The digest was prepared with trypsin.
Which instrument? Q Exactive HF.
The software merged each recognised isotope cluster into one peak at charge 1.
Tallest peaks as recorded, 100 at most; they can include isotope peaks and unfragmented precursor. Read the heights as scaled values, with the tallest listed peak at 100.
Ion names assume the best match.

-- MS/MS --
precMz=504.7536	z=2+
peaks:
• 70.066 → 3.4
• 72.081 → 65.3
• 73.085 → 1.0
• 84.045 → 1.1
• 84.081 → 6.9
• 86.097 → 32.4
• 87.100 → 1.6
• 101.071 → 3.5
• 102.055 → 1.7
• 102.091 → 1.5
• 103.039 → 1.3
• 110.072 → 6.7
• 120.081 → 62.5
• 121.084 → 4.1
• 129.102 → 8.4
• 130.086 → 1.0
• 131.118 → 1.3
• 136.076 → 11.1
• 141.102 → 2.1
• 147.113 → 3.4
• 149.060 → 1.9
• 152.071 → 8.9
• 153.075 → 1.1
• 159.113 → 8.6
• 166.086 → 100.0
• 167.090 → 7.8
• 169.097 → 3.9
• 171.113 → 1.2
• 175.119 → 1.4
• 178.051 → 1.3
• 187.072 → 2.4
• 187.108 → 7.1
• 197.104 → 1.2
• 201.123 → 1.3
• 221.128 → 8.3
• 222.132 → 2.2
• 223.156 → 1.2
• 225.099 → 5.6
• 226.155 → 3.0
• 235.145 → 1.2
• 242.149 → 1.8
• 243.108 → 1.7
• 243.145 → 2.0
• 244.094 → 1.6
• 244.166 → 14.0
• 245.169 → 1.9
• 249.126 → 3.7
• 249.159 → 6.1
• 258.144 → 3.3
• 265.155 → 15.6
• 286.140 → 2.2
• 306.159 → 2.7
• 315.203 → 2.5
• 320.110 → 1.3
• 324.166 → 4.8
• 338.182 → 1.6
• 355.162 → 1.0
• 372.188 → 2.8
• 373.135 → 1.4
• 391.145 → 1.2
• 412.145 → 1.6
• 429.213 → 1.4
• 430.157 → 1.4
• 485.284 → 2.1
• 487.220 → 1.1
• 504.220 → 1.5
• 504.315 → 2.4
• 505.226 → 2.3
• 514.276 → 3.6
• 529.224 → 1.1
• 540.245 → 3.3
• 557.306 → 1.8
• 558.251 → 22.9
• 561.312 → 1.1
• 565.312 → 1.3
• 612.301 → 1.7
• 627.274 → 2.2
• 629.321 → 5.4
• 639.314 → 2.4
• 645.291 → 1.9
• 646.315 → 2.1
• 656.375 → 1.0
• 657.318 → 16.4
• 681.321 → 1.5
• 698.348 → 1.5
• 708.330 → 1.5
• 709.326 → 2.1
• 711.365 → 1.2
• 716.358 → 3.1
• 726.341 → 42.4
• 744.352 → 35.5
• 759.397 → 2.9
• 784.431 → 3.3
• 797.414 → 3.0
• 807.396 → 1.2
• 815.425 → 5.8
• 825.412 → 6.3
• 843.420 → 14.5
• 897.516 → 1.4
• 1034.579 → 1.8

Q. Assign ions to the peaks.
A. 166.086 = y1 +F | 265.155 = y2 +V | 243.145 = b3 +KGG | 372.188 = b4 +E | 429.213 = b5 +G | 558.251 = b6 +E | 657.318 = b7 +V | 744.352 = b8 +S | 843.420 = b9 +V | 169.097 = b2-17 | 355.162 = b4-17 | 540.245 = b6-18 | 639.314 = b7-18 | 726.341 = b8-18 | 825.412 = b9-18 | 629.321 = a7 | 716.358 = a8 | 815.425 = a9 | 159.113 = int. VS-28 | 187.072 = int. GE | 187.108 = int. VS | 244.094 = int. GGE | 286.140 = int. GEV | 373.135 = int. GEGE | 72.081 = imm(V) | 84.045 = imm(E-18) | 84.081 = imm(K-17) | 102.055 = imm(E) | 120.081 = imm(F) | 73.085 = imm(V) 13C | 121.084 = imm(F) 13C | 167.090 = y1 13C

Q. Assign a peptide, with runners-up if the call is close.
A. KGGEGEVSVF
ID confidence: firm

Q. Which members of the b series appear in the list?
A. b3, b4, b5, b6, b7, b8 and b9.